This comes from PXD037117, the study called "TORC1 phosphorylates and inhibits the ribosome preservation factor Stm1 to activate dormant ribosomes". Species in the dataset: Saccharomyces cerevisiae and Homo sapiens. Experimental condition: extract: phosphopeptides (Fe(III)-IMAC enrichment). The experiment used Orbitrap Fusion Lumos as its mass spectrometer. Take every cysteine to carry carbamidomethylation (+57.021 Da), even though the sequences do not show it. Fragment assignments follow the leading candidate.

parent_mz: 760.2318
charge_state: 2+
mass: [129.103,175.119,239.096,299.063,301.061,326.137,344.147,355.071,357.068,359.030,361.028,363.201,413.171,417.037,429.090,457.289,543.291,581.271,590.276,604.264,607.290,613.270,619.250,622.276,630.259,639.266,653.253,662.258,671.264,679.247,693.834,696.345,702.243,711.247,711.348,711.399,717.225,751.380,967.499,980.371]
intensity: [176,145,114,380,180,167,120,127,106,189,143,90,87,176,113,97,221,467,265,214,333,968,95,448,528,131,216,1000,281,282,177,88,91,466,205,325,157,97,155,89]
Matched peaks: -
Plausible peptides: no reliable match